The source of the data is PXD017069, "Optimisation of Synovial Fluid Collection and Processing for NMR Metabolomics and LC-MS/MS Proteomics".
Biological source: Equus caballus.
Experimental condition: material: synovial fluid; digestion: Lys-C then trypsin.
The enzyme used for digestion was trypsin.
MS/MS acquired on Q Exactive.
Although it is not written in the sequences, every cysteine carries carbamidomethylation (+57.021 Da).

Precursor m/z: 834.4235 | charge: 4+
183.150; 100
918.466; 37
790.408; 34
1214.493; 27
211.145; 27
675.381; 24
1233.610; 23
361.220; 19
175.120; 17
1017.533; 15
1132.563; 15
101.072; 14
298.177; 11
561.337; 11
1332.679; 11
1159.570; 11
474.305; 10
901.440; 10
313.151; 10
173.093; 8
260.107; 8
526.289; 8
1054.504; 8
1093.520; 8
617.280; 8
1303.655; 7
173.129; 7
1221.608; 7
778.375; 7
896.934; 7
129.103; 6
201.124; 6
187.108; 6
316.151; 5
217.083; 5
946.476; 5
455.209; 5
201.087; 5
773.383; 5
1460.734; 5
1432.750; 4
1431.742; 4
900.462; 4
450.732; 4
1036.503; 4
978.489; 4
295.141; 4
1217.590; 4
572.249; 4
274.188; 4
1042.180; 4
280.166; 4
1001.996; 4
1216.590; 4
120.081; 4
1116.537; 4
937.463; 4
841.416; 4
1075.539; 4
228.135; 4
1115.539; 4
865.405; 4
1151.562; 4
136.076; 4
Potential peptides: {"PISIDYRTEIDKPSQMQVTDVQDNSISVR": "99%"}
Modifications: none; Elemental formula: C141H232N40O51S; Bond coverage: 19 of 28; Residues the ladder does not order: P1-I2, I4-D5, Y6-E9, I10-D11, P13-M16
Labelled peaks:
101.072	Q immonium
136.076	Y immonium
173.129	internal-IS-CO
175.120	y1
183.150	a2
187.108	internal-SV
201.124	internal-IS
211.145	b2
217.083	internal-TD
228.135	internal-QV
260.107	internal-QM
274.188	y2
280.166	b3-H2O
295.141	internal-PSQ-H2O
298.177	b3
313.151	internal-PSQ
316.151	internal-SID
361.220	y3
450.732	y8-H2O 2+
474.305	y4
526.289	b5
561.337	y5
572.249	internal-PSQMQ
675.381	y6
773.383	b20 3+
790.408	y7
900.462	y8-H2O
901.440	y8-NH3
918.466	y8
1001.996	b17 2+
1017.533	y9
1042.180	y27 3+
1075.539	b9
1115.539	y10-NH3
1116.537	y10-NH3 iso1
1132.563	y10
1159.570	b20 2+
1216.590	y11-NH3
1217.590	y11-NH3 iso1
1233.610	y11
1303.655	b11
1332.679	y12
1431.742	b12
1432.750	b12 iso1
1460.734	y13